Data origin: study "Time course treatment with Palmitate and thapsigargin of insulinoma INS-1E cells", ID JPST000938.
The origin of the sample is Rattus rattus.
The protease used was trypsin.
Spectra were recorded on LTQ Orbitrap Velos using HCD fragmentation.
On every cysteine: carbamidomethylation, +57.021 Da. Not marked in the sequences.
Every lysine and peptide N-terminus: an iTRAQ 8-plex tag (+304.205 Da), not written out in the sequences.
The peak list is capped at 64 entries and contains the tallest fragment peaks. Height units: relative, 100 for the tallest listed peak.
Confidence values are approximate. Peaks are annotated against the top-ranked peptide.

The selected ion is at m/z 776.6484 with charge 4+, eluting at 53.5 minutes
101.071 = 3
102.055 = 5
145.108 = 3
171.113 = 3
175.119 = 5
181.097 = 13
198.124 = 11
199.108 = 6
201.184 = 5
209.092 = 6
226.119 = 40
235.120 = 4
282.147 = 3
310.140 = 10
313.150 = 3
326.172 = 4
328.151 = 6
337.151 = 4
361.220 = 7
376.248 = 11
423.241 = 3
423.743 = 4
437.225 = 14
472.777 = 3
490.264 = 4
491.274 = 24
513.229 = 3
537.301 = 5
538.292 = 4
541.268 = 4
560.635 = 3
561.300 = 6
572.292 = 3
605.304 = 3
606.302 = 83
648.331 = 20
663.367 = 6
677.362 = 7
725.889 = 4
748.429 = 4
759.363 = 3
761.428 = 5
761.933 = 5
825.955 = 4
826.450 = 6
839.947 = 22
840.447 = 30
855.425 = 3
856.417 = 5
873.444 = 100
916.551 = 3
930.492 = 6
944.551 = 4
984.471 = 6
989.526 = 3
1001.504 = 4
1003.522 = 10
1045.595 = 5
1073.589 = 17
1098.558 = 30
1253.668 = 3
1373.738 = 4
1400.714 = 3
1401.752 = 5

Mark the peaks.
175.119 [y1 +R]; 361.220 [y3 +VS]; 490.264 [y4 +E]; 561.300 [y5 +A]; 648.331 [y6 +S]; 873.444 [y8 +PQ]; 437.225 [y8++]; 1001.504 [y9 +Q]; 1098.558 [y10 +P]; 376.248 [b1 +A]; 491.274 [b2 +D]; 606.302 [b3 +D]; 572.292 [b7++]; 677.362 [b9++ +PL]; 725.889 [b10++ +P]; 839.947 [b12++ +VE]; 1003.522 [b15++ +PTE]; 759.363 [y7-NH3]; 855.425 [y8-H2O]; 856.417 [y8-NH3]; 984.471 [y9-NH3]; 541.268 [y10-NH3++]; 605.304 [y11-H2O++]; 930.492 [b14-NH3++]; 171.113 [int(PT-CO)]; 181.097 [int(PT-H2O)]; 198.124 [int(PQ-CO)]; 199.108 [int(PT)]; 226.119 [int(PQ)]; 235.120 [int(PH)]; 310.140 [int(EPT-H2O)]; 313.150 [int(PQS)]; 326.172 [int(PVE)]; 328.151 [int(EPT)]; 513.229 [int(PQSAE)]; 538.292 [int(PHFR)]; 748.429 [int(PHFRPL)]; 101.071 [immonium Q]; 102.055 [immonium E]; 840.447 [b12++ M+1]

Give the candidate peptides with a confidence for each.
ADDPHFRPLPVEPTEPQPQSAEVSR
Confidence in the match: near certain